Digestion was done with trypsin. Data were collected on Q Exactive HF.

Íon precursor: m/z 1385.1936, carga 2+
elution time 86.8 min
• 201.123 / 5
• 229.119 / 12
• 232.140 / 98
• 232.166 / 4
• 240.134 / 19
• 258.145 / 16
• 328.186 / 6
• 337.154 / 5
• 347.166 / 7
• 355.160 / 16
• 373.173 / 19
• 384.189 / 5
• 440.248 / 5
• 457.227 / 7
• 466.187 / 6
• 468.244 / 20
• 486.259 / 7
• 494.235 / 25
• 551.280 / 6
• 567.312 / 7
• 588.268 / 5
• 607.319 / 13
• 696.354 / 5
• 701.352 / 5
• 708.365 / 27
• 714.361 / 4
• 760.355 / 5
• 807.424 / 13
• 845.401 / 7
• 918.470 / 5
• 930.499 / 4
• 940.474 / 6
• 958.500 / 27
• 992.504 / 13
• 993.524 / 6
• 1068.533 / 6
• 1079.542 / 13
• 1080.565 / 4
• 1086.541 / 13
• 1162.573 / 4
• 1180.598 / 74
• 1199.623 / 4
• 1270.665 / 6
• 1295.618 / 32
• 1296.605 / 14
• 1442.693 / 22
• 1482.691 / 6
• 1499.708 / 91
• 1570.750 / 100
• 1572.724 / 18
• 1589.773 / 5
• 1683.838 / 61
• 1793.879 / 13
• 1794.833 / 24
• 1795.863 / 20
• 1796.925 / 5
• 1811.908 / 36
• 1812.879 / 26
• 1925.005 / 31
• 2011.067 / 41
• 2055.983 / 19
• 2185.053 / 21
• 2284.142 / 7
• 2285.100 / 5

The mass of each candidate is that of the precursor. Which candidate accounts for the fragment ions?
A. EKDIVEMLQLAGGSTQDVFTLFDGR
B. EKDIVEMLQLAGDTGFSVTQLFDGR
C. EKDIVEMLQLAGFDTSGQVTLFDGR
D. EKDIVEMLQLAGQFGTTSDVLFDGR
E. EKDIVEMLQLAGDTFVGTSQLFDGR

Candidate C, EKDIVEMLQLAGFDTSGQVTLFDGR. How many b and y ions match? 23 for A, 22 for B, 29 for C, 22 for D and 23 for E.

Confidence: 99%
Fragment ions: 232.140 (y2 +GR) | 347.166 (y3 +D) | 494.235 (y4 +F) | 607.319 (y5 +L) | 708.365 (y6 +T) | 807.424 (y7 +V) | 992.504 (y9 +GQ) | 1079.542 (y10 +S) | 1180.598 (y11 +T) | 1295.618 (y12 +D) | 1442.693 (y13 +F) | 1499.708 (y14 +G) | 1570.750 (y15 +A) | 1683.838 (y16 +L) | 1811.908 (y17 +Q) | 1925.005 (y18 +L) | 2055.983 (y19 +M) | 2185.053 (y20 +E) | 2284.142 (y21 +V) | 258.145 (b2 +EK) | 373.173 (b3 +D) | 486.259 (b4 +I) | 714.361 (b6 +VE) | 845.401 (b7 +M) | 958.500 (b8 +L) | 1086.541 (b9 +Q) | 1199.623 (b10 +L) | 1270.665 (b11 +A) | 1589.773 (b14 +GFD) | 918.470 (y8-17) | 1162.573 (y11-18) | 1482.691 (y14-17) | 1793.879 (y17-18) | 1794.833 (y17-17) | 240.134 (b2-18) | 355.160 (b3-18) | 468.244 (b4-18) | 567.312 (b5-18) | 696.354 (b6-18) | 940.474 (b8-18) | 1068.533 (b9-18) | 930.499 (a8) | 201.123 (int(VT)) | 229.119 (int(DI)) | 328.186 (int(DIV)) | 457.227 (int(DIVE))